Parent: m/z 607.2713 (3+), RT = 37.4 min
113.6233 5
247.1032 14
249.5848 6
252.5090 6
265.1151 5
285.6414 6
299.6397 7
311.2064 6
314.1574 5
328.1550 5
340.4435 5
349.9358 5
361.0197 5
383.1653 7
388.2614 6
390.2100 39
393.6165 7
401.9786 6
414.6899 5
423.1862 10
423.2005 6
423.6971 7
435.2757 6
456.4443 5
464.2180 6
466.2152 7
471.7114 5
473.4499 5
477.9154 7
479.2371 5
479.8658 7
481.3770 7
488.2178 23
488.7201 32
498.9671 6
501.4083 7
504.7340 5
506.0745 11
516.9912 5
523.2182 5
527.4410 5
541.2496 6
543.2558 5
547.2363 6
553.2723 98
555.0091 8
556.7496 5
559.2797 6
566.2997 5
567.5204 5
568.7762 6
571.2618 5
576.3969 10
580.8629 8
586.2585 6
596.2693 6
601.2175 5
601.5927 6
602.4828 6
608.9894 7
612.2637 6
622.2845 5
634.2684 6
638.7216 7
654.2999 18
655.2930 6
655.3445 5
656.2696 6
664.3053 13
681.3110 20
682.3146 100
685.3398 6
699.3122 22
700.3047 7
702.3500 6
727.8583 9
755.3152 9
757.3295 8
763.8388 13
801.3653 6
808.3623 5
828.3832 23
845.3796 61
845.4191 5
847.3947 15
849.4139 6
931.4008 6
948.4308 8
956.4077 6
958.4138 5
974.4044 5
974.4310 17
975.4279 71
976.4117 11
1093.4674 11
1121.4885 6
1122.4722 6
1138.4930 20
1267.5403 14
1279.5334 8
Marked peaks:
299.6397: b5 2+
390.2100: y3
414.6899: b7-H2O 2+
423.1862: y6 2+
423.6971: b7 2+
488.2178: b8 2+
541.2496: b4
553.2723: y4
601.5927: prec-NH3 3+
634.2684: b10 2+
664.3053: y5-H2O
681.3110: b6-H2O
682.3146: y5
699.3122: b6
700.3047: y11-NH3 2+
763.8388: y12-H2O 2+
808.3623: y13 2+
828.3832: b7-H2O
845.3796: y6
956.4077: y7-H2O
958.4138: b8-NH3
974.4310: y7
975.4279: b8
1121.4885: y8
1138.4930: b9
1267.5403: b10
Candidate sequences:
- [+57.0215]-FAQHGTFEYEYSQR [0.35]
- FAQH[+57.0215]GTFEYEYSQR [0.25]

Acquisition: The sample derives from Homo sapiens. Digested with trypsin.